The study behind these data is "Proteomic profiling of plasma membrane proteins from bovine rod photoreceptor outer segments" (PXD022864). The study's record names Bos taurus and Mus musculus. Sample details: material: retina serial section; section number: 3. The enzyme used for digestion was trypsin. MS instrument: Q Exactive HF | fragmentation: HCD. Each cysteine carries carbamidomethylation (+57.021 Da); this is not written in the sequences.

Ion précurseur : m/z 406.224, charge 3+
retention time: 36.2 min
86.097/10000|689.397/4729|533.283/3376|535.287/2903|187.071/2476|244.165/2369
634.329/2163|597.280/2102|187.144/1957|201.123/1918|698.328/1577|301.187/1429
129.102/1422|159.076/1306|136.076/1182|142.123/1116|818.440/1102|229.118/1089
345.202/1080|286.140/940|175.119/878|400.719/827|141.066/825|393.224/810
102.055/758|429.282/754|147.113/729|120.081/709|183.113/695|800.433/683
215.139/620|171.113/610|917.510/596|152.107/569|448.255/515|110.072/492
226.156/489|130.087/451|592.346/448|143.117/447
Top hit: LGEVEPYKGPK
Match confidence: confident
Mods: none; Calculated monoisotopic mass: 1215.6499 Da; Cleavages seen: 9 of 10; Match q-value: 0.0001; Observed mass: 1215.650 Da
Peak labels:
immonium L/I 86.097
y6 689.397
internal-GE 187.071
y2 244.165
internal-EV-28 201.123
y3 301.187
y1-18 129.102
internal-GE-28 159.076
immonium Y 136.076
y7 818.440
internal-EV 229.118
y6^2+ 345.202
internal-GEV 286.140
y7-18^2+ 400.719
immonium E 102.055
y4 429.282
y1 147.113
y7-18 800.433
b2 171.113
y8 917.510
y2-18 226.156
y1-17 130.087
y5 592.346
a2 143.117